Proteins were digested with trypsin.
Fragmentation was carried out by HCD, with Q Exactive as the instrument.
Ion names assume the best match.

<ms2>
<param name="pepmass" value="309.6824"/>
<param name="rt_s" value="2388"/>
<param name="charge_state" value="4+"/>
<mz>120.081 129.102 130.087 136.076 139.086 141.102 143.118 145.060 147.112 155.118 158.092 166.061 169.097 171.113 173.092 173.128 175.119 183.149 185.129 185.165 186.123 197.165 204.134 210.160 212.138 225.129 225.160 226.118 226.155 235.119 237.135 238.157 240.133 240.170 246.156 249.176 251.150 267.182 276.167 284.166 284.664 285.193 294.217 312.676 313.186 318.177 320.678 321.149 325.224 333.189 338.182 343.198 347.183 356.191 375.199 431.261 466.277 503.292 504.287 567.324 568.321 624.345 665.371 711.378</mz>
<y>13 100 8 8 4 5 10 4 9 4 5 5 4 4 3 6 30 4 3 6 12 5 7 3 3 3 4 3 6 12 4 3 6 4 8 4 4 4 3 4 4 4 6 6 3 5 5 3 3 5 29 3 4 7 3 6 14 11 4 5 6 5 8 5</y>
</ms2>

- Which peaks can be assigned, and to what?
  175.12,y1
338.18,y2
466.28,y3
567.32,y4
284.17,y4^2+
624.35,y5
312.68,y5^2+
711.38,y6
356.19,y6^2+
226.16,b2
325.22,b3
158.09,y1-NH3
225.13,y3-NH3^2+
347.18,y6-H2O^2+
136.08,immonium Y

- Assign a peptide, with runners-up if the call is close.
  PKVSISGTKYR, probability 99%

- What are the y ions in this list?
  y1, y2, y3, y4, y5 and y6.

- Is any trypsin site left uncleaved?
  The peptide has 2, after K2 and K9.

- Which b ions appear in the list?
  b2 and b3.

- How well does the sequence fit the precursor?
  By calculation the m/z is 309.6831, which means an error of -2.3 ppm.